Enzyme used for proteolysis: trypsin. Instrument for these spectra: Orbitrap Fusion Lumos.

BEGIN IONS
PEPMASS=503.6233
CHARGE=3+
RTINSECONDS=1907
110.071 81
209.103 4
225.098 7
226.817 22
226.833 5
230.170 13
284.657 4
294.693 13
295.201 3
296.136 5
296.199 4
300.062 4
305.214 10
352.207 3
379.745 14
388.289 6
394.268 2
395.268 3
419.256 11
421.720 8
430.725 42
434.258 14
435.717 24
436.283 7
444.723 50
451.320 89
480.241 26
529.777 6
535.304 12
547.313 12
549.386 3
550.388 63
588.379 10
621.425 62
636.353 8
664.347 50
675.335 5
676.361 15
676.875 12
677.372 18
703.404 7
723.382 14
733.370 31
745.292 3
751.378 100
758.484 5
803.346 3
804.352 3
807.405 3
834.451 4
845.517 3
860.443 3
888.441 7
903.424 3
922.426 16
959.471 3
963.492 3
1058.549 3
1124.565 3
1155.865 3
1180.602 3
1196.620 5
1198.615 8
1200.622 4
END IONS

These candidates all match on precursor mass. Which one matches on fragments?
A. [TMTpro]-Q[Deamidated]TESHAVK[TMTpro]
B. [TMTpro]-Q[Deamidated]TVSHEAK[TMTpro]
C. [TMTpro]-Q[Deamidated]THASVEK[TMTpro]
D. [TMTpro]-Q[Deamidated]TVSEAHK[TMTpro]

It's A: [TMTpro]-Q[Deamidated]TESHAVK[TMTpro]. Matching the b and y ions to the spectrum gives 16 for A, 5 for B, 6 for C and 7 for D.

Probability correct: 0.99
Fragment annotation: 451.320 y1, 550.388 y2, 621.425 y3, 758.484 y4, 379.745 y4^2, 845.517 y5, 434.258 b1, 535.304 b2, 664.347 b3, 751.378 b4, 888.441 b5, 444.723 b5^2, 959.471 b6, 480.241 b6^2, 1058.549 b7, 529.777 b7^2, 733.370 b4-H2O, 435.717 b5-H2O^2, 636.353 a3, 723.382 a4, 860.443 a5, 209.103 HA internal, 225.098 SH internal, 296.136 SHA internal, 110.071 imm H, 305.214 tag ion